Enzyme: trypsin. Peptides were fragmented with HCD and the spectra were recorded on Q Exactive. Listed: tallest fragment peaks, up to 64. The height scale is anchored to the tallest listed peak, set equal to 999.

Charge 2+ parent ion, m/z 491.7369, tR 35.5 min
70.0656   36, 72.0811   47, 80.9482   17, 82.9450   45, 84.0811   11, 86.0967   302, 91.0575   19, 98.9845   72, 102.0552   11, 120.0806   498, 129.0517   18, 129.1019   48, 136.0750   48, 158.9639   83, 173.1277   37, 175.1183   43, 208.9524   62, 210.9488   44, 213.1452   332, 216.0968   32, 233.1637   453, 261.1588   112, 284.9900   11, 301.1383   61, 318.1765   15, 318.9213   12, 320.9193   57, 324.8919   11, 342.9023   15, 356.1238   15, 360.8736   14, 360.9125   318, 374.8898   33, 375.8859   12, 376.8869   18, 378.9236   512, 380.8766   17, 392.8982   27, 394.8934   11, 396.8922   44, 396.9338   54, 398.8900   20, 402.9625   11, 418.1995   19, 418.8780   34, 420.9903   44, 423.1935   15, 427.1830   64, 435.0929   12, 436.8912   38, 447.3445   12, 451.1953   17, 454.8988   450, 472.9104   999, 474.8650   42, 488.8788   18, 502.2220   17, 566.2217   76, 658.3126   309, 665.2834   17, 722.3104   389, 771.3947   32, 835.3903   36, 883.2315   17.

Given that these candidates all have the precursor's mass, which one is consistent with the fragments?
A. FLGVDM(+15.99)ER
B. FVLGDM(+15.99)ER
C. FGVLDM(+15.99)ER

Select A (FLGVDM(+15.99)ER).

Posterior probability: 99%
Peaks accounted for: [(72.0811, "imm. V"), (86.0967, "imm. L/I"), (102.0552, "imm. E"), (120.0806, "imm. F"), (175.1183, "y1"), (233.1637, "a2"), (261.1588, "b2"), (318.1765, "b3"), (418.1995, "y7^2"), (451.1953, "y3"), (502.2220, "y4-CH4SO"), (566.2217, "y4"), (658.3126, "y6-CH4SO"), (665.2834, "y5"), (722.3104, "y6"), (771.3947, "y7-CH4SO"), (835.3903, "y7")]